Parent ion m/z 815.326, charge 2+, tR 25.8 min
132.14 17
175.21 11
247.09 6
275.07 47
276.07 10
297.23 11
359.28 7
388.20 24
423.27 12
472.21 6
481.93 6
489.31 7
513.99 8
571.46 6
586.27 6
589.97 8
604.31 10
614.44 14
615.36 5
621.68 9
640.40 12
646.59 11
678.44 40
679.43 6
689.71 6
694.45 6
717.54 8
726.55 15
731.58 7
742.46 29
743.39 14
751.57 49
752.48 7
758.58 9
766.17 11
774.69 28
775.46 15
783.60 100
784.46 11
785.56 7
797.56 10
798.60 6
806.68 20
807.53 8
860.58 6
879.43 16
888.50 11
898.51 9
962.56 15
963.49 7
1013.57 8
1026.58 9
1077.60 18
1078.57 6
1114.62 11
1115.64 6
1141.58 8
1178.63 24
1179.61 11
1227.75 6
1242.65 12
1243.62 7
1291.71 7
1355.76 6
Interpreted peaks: {"y1": 175.21, "y3": 423.27, "y6": 742.46, "y7": 879.43, "y8": 1026.58, "y8^2+": 513.99, "y9": 1141.58, "y9^2+": 571.46, "y10": 1242.65, "y10^2+": 621.68, "y11": 1355.76, "y11^2+": 678.44, "y12^2+": 758.58, "b2": 275.07, "b3": 388.20, "b4": 489.31, "b5": 604.31, "b6": 751.57, "b7": 888.50, "b4-NH3": 472.21, "b5-H2O": 586.27, "a2": 247.09, "a7": 860.58, "p-H2O^2+": 806.68, "y6 M+1": 743.39, "b6 M+1": 752.48, "y10 M+1": 1243.62}
First choice: NC[+57.0215]LTDFHGM[+15.9949]DM[+15.9949]TR (99%)
Monoisotopic mass: 1628.6381 Da
Backbone bonds with an ion: 9 of 12
Organism: Toxoplasma gondii
Measured neutral mass: 1628.637 Da
Order taken from the database: G8-D10, M11-T12

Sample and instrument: Biological source: Toxoplasma gondii. Digestion enzyme: trypsin. Which instrument? Orbitrap Eclipse. Expect fragment mass errors of up to 0.5 m/z.